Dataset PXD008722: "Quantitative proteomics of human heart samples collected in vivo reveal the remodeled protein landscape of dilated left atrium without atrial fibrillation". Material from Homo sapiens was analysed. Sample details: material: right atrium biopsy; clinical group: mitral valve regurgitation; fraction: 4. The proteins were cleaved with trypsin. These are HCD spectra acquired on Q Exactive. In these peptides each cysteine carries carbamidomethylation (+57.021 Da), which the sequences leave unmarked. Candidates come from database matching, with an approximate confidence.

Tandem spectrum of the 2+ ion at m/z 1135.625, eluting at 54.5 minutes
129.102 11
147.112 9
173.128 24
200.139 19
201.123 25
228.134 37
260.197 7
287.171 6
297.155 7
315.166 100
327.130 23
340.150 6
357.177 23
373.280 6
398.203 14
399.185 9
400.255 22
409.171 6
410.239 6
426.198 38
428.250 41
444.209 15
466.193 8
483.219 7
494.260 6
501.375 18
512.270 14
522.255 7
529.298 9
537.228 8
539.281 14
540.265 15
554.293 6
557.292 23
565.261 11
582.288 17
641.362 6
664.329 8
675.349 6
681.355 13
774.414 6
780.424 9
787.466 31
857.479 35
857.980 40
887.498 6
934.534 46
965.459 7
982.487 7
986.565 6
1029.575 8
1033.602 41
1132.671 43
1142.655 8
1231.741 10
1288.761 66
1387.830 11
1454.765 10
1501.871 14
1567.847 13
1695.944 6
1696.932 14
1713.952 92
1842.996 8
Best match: SLNLEPDNVGVVVFGNDKLIK
P(correct): 99%
Other candidates: -
Modifications: none; Molecular formula: C102H168N26O32; Share of listed intensity explained: 82%; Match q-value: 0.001; Organism: Homo sapiens
Labelled peaks:
147.112 → y1
260.197 → y2
373.280 → y3
501.375 → y4
787.466 → y7
934.534 → y8
1033.602 → y9
1132.671 → y10
1231.741 → y11
1288.761 → y12
1387.830 → y13
1501.871 → y14
1713.952 → y16
857.479 → y16++
1842.996 → y17
201.123 → b2
315.166 → b3
428.250 → b4
557.292 → b5
982.487 → b9
129.102 → y1-H2O
1695.944 → y16-H2O
1696.932 → y16-NH3
297.155 → b3-H2O
410.239 → b4-H2O
539.281 → b5-H2O
540.265 → b5-NH3
965.459 → b9-NH3
173.128 → a2
287.171 → a3
400.255 → a4
529.298 → a5
200.139 → internal LN-CO
228.134 → internal LN
327.130 → internal PDN
357.177 → internal NLE
426.198 → internal PDNV
483.219 → internal PDNVG
582.288 → internal PDNVGV
857.980 → y16++ M+1